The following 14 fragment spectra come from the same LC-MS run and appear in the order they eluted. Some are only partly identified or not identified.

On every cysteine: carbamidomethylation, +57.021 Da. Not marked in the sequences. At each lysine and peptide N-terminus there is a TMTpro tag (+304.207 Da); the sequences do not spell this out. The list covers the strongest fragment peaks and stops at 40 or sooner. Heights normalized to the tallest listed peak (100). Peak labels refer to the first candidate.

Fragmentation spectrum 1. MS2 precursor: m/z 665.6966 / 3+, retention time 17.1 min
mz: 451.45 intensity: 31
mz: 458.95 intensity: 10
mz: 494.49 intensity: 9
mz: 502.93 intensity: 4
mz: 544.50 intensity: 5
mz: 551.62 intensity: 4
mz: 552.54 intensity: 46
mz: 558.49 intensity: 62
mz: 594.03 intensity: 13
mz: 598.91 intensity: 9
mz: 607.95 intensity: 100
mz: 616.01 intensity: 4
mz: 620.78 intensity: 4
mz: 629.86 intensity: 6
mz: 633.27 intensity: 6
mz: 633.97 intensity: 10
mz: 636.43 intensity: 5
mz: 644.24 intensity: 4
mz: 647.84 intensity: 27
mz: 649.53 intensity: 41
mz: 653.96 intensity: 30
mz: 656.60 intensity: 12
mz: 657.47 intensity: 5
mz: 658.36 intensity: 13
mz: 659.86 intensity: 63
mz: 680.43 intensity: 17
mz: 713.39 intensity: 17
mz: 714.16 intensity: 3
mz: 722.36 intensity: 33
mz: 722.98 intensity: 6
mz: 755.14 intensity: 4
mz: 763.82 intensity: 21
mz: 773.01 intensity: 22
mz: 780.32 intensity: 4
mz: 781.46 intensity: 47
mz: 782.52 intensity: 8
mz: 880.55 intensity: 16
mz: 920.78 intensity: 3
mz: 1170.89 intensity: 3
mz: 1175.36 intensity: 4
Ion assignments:
y1: 451.45
b6^2: 458.95
b7^2: 494.49
y2: 552.54
b8^2: 558.49
b9-H2O^2: 598.91
b9^2: 607.95
b10-H2O^2: 649.53
b10^2: 658.36
prec-H2O^3: 659.86
y3: 680.43
b11-H2O^2: 713.39
b11^2: 722.36
b12-H2O^2: 763.82
b12^2: 773.01
y4: 781.46
y4 M+1: 782.52
y5: 880.55
Putative peptide: SQHSGN[Deamidated]AQVTQTK, fairly high
Explained intensity: 77%
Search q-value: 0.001

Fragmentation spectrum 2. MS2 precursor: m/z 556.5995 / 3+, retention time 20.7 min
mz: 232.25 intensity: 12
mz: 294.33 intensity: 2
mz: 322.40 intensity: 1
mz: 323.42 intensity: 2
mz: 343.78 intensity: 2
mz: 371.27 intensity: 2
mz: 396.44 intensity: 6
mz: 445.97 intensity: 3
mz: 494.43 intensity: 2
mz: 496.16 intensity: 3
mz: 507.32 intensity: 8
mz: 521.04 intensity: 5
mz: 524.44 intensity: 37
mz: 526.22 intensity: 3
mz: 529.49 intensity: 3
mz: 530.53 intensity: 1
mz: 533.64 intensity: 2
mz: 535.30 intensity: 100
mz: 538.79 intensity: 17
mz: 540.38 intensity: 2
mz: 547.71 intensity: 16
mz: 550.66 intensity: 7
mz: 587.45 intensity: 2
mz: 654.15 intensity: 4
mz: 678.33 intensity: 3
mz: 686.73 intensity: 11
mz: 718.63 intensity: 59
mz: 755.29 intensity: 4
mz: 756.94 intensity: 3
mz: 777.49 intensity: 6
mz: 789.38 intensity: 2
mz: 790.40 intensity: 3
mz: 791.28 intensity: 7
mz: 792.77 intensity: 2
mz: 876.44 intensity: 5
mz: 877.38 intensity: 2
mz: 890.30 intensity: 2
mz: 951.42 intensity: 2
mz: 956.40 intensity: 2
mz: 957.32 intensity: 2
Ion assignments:
y2: 232.25
y6^2: 396.44
y7^2: 445.97
b6^2: 507.32
b7^2: 587.45
y5: 654.15
b3: 678.33
b9^2: 718.63
b4: 777.49
y6: 791.28
b5: 876.44
b5 M+1: 877.38
y7: 890.30
Putative peptide: NVCVVHCM[Oxidation]DGR isolated at M+1, high
Explained intensity: 33%
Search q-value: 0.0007

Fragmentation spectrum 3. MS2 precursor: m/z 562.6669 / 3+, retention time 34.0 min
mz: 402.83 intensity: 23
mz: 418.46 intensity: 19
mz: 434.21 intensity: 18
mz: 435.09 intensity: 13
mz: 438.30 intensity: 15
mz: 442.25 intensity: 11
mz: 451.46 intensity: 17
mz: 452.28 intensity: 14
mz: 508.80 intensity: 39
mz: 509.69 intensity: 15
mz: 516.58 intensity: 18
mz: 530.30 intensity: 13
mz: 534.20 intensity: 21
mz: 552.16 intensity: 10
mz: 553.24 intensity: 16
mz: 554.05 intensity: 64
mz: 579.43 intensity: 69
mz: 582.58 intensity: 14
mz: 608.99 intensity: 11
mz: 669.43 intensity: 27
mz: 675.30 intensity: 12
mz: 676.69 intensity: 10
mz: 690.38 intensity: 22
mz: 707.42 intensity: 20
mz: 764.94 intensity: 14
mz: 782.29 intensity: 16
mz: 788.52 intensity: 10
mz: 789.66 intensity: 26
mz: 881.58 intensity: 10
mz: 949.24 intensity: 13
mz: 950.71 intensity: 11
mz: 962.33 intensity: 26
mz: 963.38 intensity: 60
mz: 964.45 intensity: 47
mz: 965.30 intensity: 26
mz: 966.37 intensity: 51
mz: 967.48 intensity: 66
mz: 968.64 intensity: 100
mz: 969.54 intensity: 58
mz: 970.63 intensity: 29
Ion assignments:
b4^2: 402.83
b1: 442.25
y1: 451.46
b6^2: 508.80
y7^2: 554.05
b2: 579.43
y2: 582.58
y3: 669.43
y5: 881.58
Putative peptide: HHPQVLSMK isolated at M+1, high
Explained intensity: 26%
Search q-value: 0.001

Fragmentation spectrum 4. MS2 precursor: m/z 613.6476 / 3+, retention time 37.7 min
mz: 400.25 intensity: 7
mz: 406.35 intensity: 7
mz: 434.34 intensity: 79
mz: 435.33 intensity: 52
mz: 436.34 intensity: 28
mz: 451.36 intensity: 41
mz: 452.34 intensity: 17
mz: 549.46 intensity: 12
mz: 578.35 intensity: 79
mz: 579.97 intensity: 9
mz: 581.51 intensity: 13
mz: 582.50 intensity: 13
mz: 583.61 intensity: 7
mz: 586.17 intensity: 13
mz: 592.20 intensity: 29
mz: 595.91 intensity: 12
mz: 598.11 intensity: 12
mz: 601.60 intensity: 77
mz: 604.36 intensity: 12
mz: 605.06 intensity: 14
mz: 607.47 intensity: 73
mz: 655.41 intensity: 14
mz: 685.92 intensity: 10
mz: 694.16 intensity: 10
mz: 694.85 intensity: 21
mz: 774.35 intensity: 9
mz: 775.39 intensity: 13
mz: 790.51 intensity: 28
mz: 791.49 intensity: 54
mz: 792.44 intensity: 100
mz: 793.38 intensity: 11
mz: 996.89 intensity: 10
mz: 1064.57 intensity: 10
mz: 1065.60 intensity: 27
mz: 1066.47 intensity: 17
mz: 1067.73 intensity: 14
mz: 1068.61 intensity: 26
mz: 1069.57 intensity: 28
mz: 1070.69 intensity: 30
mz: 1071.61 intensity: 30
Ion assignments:
y5^2: 400.25
y1-NH3: 434.34
y1: 451.36
y1 M+1: 452.34
y8^2: 586.17
b8^2: 592.20
y2: 598.11
prec-H2O^3: 607.47
y3: 655.41
Putative peptide: NTFQEDGSGM[Oxidation]K isolated at M+1, high
Explained intensity: 27%
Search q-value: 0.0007

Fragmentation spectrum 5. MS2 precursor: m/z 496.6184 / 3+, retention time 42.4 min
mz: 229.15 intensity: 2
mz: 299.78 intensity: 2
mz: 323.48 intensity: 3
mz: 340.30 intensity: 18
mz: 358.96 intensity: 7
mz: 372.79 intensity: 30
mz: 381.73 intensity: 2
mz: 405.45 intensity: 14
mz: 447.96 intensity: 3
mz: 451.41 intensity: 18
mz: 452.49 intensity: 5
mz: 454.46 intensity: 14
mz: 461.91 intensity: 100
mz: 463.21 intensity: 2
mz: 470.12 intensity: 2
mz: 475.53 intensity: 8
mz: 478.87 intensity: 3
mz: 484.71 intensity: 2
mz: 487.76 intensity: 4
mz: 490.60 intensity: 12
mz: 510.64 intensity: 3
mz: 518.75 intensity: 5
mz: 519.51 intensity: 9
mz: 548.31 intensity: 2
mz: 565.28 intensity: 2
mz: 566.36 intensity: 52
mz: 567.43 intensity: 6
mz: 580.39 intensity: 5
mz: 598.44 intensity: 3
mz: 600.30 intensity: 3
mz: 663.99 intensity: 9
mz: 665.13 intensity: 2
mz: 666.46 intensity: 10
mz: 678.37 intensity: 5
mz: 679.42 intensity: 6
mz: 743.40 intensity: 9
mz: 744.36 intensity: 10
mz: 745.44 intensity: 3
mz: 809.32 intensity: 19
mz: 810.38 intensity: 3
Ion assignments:
y1: 451.41
y5^2: 454.46
prec-H2O^3: 490.60
y2-H2O: 548.31
y2: 566.36
y2 M+1: 567.43
b2: 580.39
a3: 666.46
Putative peptide: FQNQVDK isolated at M+1, very low; M[Oxidation]QVEVEK isolated at M+1, very low; FNQDLDK, very low; M[Oxidation]Q[Deamidated]VEVEK, very low

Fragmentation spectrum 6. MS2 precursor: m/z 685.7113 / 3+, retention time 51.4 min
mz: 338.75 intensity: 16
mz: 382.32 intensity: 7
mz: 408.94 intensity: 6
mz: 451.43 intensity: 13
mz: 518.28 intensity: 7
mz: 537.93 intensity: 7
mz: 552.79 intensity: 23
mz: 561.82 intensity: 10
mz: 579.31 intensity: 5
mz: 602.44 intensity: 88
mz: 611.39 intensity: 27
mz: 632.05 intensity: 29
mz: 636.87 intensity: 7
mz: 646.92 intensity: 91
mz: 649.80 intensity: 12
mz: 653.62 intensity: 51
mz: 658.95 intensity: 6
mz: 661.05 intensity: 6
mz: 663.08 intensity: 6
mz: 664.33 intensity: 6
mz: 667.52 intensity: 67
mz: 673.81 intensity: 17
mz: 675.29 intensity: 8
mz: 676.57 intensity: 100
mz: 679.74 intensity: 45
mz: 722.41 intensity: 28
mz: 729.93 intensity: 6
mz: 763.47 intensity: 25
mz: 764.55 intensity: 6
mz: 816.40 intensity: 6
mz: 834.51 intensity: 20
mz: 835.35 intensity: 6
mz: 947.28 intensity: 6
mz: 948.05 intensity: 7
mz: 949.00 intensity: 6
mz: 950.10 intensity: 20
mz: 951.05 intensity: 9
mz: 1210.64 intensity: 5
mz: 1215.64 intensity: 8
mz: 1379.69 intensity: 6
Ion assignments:
y3^2: 338.75
y4^2: 382.32
y1: 451.43
b8^2: 518.28
b9-H2O^2: 552.79
b9^2: 561.82
y2: 579.31
b11^2: 646.92
y3: 676.57
prec-H2O^3: 679.74
b13-H2O^2: 729.93
y4: 763.47
y4 M+1: 764.55
y5-H2O: 816.40
y5: 834.51
b12: 1379.69
Putative peptide: N[Deamidated]GSTAVAESVASPQK, medium

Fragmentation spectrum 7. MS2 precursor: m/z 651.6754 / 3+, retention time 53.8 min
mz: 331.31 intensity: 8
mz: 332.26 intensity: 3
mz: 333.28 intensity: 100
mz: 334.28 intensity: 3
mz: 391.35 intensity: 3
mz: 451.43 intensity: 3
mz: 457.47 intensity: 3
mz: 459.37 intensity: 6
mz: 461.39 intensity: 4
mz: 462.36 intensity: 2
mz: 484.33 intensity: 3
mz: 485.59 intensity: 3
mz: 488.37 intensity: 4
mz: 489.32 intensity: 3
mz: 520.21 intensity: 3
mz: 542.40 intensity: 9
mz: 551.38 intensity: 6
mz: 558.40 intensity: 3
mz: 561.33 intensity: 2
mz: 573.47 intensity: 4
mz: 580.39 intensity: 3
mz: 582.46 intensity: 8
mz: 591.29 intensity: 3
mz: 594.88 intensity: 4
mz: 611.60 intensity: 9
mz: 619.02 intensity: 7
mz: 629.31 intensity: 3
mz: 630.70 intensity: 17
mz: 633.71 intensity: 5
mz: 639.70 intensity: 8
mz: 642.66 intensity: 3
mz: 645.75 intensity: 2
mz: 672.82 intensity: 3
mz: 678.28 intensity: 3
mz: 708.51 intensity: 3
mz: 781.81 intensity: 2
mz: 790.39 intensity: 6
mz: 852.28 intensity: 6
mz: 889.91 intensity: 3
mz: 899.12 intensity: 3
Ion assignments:
y4: 520.21
b8-H2O^2: 542.40
b3: 580.39
y11^2: 582.46
y5: 591.29
y12-NH3^2: 630.70
y6: 678.28
b5: 790.39
y8: 852.28
Putative peptide: SSTPLPTISSSAEN[Deamidated]TR, fairly high
Explained intensity: 21%
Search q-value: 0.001

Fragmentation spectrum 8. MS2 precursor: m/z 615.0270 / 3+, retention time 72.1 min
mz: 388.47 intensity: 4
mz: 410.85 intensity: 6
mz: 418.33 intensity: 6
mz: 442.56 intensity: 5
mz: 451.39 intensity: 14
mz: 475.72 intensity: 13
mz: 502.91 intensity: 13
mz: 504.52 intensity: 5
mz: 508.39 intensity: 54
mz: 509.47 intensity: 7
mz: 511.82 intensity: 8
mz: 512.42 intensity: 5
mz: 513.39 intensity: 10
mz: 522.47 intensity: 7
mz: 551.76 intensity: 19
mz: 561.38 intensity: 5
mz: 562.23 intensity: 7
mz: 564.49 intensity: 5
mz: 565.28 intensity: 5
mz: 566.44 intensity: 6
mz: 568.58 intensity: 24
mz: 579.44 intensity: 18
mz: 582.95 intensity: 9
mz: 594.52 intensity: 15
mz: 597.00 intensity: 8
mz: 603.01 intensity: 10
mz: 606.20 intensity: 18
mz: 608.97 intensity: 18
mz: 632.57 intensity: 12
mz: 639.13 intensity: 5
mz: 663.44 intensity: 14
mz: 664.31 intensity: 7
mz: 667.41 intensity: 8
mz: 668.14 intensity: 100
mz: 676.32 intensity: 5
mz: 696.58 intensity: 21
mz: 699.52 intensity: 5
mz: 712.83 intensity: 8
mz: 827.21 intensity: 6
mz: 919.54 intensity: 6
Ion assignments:
y5^2: 410.85
y1: 451.39
y2: 508.39
y2 M+1: 509.47
b6^2: 511.82
y3-H2O: 561.38
b2: 562.23
b7^2: 568.58
y3: 579.44
prec-H2O^3: 608.97
b9^2: 668.14
y6: 919.54
Putative peptide: EQLM[Oxidation]TVLQAGK isolated at M+1, high
Explained intensity: 51%
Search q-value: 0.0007

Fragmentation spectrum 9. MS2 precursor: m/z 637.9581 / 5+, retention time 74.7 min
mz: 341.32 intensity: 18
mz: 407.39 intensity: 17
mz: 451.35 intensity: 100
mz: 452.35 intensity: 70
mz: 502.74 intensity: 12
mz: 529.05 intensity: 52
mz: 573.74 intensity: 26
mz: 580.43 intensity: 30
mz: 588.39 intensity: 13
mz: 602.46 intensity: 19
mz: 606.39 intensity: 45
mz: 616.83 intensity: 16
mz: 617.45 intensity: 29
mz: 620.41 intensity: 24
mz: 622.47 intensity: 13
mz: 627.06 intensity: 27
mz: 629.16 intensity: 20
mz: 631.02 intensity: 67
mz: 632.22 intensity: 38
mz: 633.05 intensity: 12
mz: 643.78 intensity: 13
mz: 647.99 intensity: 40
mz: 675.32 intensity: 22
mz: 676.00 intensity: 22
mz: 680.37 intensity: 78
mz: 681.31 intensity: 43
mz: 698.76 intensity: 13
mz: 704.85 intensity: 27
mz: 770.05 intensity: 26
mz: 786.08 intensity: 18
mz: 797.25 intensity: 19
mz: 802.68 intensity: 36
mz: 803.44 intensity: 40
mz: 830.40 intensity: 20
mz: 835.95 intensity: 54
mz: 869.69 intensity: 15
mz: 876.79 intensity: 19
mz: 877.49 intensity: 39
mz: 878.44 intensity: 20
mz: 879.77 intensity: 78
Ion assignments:
y3^2: 341.32
y1: 451.35
y2: 580.43
y13^2: 835.95
y5: 879.77
Putative peptide: LLQTAATAAQQGGQANHPTAAVVTEK isolated at M+1, very low

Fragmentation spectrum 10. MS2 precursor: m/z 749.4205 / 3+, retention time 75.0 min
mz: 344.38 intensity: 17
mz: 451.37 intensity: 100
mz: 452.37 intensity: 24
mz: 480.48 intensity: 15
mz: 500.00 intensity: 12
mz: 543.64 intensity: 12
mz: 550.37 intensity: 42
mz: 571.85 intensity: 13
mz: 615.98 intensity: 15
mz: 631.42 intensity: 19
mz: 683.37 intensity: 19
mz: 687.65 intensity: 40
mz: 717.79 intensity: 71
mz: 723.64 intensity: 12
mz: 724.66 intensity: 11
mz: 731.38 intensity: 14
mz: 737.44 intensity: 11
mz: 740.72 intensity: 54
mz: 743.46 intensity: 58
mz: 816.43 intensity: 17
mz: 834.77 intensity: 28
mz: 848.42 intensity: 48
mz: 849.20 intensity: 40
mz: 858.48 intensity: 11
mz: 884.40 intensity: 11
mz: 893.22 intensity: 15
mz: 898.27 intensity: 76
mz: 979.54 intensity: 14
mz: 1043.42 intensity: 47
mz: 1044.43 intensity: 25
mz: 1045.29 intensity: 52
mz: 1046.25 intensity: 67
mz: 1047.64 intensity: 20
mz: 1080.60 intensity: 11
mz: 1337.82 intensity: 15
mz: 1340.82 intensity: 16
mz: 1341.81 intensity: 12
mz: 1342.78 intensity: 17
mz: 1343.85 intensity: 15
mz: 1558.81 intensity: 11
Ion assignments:
y3^2: 344.38
y1: 451.37
y1 M+1: 452.37
b7^2: 480.48
b8-H2O^2: 500.00
y2: 550.37
y6^2: 571.85
b4: 631.42
y3: 687.65
prec-H2O^3: 743.46
y4: 816.43
b13^2: 848.42
b6: 858.48
y13^2: 893.22
b14^2: 898.27
y5: 979.54
b12: 1558.81
Putative peptide: GVGLLNTGSYYEHVK isolated at M+1, high
Explained intensity: 47%
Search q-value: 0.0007

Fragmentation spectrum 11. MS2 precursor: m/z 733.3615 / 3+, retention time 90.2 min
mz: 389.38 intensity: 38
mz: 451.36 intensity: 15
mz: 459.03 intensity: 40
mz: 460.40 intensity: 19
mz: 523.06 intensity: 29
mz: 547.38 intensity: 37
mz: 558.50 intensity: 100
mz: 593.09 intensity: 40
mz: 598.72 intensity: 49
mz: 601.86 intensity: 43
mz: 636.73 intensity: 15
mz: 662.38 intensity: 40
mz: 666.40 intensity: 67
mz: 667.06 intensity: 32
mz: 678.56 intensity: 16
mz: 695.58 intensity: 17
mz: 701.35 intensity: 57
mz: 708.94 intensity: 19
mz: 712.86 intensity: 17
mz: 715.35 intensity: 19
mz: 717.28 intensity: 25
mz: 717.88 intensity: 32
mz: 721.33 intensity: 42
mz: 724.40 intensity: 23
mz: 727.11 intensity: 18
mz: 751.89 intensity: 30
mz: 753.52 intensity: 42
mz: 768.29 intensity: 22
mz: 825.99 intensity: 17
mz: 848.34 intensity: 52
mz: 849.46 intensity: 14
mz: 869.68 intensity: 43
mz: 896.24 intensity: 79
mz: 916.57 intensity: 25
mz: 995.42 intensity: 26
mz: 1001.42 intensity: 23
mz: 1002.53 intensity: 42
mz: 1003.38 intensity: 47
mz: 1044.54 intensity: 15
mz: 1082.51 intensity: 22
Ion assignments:
y3: 389.38
y4: 460.40
b6^2: 523.06
y5: 547.38
b8-H2O^2: 593.09
b8^2: 601.86
y6: 662.38
b9-H2O^2: 666.40
y7-H2O: 715.35
prec-H2O^3: 727.11
b4: 753.52
b11^2: 768.29
b12^2: 825.99
y8: 848.34
y8 M+1: 849.46
b13^2: 869.68
b14-H2O^2: 896.24
b5: 916.57
y9: 995.42
b6: 1044.54
y10: 1082.51
Putative peptide: YGDLYQASFDADSATLR isolated at M+1, high
Explained intensity: 53%
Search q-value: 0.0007

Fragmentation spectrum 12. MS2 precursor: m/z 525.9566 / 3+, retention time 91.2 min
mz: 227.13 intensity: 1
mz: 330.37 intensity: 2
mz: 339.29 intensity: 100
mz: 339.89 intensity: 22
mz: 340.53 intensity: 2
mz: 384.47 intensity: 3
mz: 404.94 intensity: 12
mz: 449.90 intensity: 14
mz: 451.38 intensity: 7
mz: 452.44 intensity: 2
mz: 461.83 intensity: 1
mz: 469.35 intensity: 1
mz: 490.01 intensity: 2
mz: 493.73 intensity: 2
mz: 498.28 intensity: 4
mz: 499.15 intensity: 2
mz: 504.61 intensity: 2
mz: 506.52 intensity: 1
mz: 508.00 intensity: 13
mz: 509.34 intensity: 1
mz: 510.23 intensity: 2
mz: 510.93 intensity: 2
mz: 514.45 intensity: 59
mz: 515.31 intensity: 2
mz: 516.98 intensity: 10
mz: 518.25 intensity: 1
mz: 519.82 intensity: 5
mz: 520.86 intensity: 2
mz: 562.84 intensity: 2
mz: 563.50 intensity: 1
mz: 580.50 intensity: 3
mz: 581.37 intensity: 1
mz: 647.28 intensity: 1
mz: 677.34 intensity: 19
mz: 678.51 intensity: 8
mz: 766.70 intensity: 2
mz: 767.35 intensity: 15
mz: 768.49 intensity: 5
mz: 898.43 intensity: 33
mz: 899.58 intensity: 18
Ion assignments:
y3^2: 339.29
y4^2: 404.94
b4^2: 449.90
y1: 451.38
y1 M+1: 452.44
b5^2: 498.28
prec-H2O^3: 519.82
y2: 580.50
y2 M+1: 581.37
y3: 677.34
y3 M+1: 678.51
b3: 767.35
b3 M+1: 768.49
b4: 898.43
b4 M+1: 899.58
Putative peptide: FWEMPEK isolated at M+1, high
Explained intensity: 64%
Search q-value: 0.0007

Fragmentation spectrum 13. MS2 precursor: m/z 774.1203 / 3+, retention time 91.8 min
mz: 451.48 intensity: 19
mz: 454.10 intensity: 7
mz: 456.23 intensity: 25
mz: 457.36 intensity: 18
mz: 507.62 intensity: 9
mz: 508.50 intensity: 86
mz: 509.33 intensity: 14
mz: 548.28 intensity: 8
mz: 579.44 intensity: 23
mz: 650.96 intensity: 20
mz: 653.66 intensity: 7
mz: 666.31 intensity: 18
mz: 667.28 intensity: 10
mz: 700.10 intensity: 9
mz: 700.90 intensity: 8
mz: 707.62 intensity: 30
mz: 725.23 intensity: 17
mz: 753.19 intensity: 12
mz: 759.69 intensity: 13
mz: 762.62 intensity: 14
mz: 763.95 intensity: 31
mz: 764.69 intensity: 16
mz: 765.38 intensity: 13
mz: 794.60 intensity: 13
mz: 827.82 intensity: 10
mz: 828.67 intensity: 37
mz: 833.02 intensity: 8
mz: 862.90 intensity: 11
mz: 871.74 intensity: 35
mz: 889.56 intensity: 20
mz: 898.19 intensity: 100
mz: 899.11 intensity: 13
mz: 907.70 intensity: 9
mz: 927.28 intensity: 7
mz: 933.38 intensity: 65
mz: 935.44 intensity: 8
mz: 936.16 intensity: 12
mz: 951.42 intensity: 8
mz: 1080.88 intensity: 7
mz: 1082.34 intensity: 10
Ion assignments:
y1: 451.48
y2: 508.50
y2 M+1: 509.33
y3: 579.44
b10^2: 650.96
b11^2: 707.62
b12^2: 763.95
y5: 794.60
b14^2: 871.74
b15-H2O^2: 898.19
y6: 907.70
Putative peptide: LQQVN[Deamidated]GLGQGLIQSAGK, medium

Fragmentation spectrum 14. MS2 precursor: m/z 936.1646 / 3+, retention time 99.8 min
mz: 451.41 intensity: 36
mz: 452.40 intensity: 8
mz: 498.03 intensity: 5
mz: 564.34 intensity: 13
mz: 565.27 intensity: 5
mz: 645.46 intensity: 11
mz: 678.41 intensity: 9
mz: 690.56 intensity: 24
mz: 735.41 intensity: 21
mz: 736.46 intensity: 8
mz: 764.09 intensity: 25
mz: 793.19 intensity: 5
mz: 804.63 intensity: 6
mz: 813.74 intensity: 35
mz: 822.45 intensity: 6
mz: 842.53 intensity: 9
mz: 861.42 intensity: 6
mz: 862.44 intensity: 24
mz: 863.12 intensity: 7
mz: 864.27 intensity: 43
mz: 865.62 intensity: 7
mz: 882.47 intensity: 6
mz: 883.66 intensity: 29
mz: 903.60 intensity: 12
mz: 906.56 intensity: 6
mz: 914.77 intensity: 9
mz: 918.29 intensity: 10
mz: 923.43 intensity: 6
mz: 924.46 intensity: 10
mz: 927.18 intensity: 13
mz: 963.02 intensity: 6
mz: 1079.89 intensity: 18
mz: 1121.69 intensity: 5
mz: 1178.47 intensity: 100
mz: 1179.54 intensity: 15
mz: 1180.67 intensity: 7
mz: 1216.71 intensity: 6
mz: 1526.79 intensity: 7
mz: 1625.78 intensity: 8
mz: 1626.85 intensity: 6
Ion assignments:
y1: 451.41
y1 M+1: 452.40
y2: 564.34
y2 M+1: 565.27
b4: 645.46
y3: 678.41
b10^2: 690.56
y4: 735.41
y4 M+1: 736.46
b11^2: 764.09
b12-H2O^2: 804.63
b12^2: 813.74
b13^2 or y5: 864.27
b14-H2O^2: 883.66
y14^2: 924.46
b15-H2O^2: 927.18
b20^2: 1178.47
b9: 1216.71
b11: 1526.79
b12: 1625.78
b12 M+1: 1626.85
Putative peptide: AVAVDPTEEYFVTGSAEGNIK isolated at M+1, high
Explained intensity: 71%
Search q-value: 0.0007

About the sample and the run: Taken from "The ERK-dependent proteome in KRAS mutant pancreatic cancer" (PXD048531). Taxon: Homo sapiens. Sample conditions: material: cultured cells; health: pancreatic ductal adenocarcinoma (KRAS mutant); extract: total peptides (global proteome); multiplexed conditions: SCH772984 1 uM vs vehicle (DMSO), 1 h and 24 h; fraction: 15. Protease used: trypsin. Instrument and fragmentation method: Orbitrap Fusion Lumos, CID. Low-resolution MS/MS; allow 0.5 m/z on fragment masses.